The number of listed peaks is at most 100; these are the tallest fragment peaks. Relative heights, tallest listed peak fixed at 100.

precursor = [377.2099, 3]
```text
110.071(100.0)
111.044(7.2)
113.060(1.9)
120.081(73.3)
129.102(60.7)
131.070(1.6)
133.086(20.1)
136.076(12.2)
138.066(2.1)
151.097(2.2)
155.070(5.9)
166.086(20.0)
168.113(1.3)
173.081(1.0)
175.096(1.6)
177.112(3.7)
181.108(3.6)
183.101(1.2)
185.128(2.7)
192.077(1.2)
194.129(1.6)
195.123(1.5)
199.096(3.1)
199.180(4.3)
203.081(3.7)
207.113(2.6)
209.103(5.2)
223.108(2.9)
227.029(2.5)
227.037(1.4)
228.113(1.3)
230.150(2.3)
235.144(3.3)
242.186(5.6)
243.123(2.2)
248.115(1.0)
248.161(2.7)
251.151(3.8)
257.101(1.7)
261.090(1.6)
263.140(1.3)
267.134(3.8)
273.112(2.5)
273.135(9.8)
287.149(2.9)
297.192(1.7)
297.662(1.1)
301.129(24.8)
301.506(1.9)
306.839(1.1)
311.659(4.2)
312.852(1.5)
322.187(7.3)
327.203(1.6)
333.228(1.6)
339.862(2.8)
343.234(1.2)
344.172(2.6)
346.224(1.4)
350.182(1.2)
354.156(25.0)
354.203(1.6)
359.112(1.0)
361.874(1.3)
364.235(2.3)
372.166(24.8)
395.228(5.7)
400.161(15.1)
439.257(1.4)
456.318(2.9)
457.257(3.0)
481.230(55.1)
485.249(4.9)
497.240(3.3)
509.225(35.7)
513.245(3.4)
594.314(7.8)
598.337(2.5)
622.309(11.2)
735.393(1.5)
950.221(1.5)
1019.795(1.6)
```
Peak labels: 110.071 = immonium H, 120.081 = immonium F, 136.076 = immonium Y, 166.086 = y1, 181.108 = internal AH-CO, 209.103 = internal AH, 230.150 = internal KT, 242.186 = internal IK, 251.151 = internal HL, 267.134 = y2, 273.135 = a2, 301.129 = b2, 311.659 = b5 2+, 322.187 = internal AHL, 343.234 = internal IKT, 344.172 = a3, 354.156 = b3-H2O, 364.235 = internal HLI, 372.166 = b3, 395.228 = y3, 456.318 = internal LIKT, 481.230 = a4, 485.249 = internal YAHL, 509.225 = b4, 594.314 = a5, 622.309 = b5, 735.393 = b6
Possible peptides: {"HYAHLIKTF": "99%"}
Modifications: none | Formula: C55H80N14O12 | Theoretical neutral mass: 1128.6080 Da | Precursor mass error: -0.1 ppm | Bond coverage: 7 of 8 | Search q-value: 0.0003 | Source protein: Dedicator of cytokinesis protein 1 (DOCK1, Q14185) | Neutral mass: 1128.608 Da | Order taken from the database: H1-Y2

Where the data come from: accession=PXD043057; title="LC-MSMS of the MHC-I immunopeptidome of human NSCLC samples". The sample derives from Homo sapiens. Proteogenomic study of the MHC class I immunopeptidome of primary non-small cell lung cancer tumors, using sample-specific RNA-seq databases to identify MHC I-associated peptides and classify them as mutated or unmutated tumor antigens. All runs are tumor samples from individual patients, some injected twice, with no treatment or control groups. Sample details: material: lung tumor tissue; clinical group: non-small cell lung carcinoma; extract: MHC class I immunoprecipitation (W6/32), eluted peptides. Note that the peptides were measured with no protease digestion. The instrument in this experiment was orbitrap.